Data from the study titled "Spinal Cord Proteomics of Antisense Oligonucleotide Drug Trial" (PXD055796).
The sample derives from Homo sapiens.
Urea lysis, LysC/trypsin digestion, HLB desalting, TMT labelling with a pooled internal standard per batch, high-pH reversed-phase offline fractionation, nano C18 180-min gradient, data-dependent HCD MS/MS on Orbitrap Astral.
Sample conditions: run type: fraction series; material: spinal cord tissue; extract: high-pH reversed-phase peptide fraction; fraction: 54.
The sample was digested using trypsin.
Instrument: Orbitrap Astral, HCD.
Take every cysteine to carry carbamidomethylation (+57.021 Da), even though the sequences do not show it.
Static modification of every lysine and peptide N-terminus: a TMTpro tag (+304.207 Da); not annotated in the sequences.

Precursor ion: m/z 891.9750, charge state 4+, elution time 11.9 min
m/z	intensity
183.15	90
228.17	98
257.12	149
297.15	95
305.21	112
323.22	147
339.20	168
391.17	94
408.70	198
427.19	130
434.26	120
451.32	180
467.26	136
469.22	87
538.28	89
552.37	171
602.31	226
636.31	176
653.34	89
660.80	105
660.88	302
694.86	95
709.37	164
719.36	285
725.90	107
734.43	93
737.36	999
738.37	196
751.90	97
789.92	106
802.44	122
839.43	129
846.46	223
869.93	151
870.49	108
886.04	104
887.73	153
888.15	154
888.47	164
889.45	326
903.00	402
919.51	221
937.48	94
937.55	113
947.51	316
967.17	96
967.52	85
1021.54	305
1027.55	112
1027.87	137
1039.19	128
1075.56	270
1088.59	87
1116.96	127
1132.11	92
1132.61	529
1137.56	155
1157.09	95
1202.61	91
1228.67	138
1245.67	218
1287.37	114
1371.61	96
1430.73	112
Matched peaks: 451.32 y1, 552.37 y2, 660.88 y8++, 789.92 y10++, 846.46 y11++, 903.00 y12++, 967.52 y13++, 1088.59 y15++, 1132.11 y16++, 1245.67 y18++, 434.26 b1, 636.31 b3, 737.36 b4, 1075.56 b7, 919.51 y5-H2O, 719.36 b4-H2O, 709.37 a4, 887.73 parent-NH3++++, 257.12 internal QQ, 339.20 internal PLQ, 305.21 intact tag
Top candidate: ESDTPLQQVSIEEILEEQRVEQQTK - confident
Modified residues: only the fixed ones | Chemical formula: C140[13C]14H256N36[15N]4O55 | Calculated monoisotopic mass: 3563.8816 Da | Precursor mass error: -3.0 ppm | Matched intensity: 43% | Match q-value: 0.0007 | From protein: U6 snRNA-associated Sm-like protein LSm1 (LSM1, O15116) | Species: Homo sapiens | Precursor neutral mass: 3563.871 Da | Order taken from the database: S2-D3, P5-Q7, Q8-V9, I11-E12, Q18-Q23